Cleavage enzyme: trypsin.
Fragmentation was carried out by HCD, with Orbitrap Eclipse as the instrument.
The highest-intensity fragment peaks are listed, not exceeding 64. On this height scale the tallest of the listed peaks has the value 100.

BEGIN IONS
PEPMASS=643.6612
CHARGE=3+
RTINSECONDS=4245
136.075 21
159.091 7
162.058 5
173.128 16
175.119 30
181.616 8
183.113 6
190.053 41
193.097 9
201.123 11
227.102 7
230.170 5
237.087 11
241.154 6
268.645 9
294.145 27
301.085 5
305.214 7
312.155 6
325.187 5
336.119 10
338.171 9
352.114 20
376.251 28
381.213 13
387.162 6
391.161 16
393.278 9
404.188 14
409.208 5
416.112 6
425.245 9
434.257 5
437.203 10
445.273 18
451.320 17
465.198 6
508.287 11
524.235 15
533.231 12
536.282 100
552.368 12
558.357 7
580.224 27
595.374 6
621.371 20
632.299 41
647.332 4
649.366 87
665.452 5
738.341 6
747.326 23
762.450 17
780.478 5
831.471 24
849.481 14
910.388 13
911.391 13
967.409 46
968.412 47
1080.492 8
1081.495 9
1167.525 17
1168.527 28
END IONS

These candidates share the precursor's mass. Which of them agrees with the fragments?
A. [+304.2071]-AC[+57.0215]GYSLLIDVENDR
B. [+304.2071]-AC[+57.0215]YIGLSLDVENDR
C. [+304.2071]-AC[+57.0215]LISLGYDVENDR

Candidate C.

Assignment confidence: 99%
Labelled peaks: 136.075 [Imm-Y], 173.128 [IS-28 internal], 175.119 [y1], 183.113 [IS-18 internal], 201.123 [IS internal], 305.214 [tag ion], 336.119 [GYD internal], 376.251 [b1], 387.162 [y3-17], 404.188 [y3], 508.287 [a2], 533.231 [y4], 536.282 [b2], 621.371 [a3], 632.299 [y5], 649.366 [b3], 747.326 [y6], 762.450 [b4], 831.471 [b5-18], 849.481 [b5], 910.388 [y7], 911.391 [y7 isotope], 967.409 [y8], 968.412 [y8 isotope], 1080.492 [y9], 1081.495 [y9 isotope], 1167.525 [y10]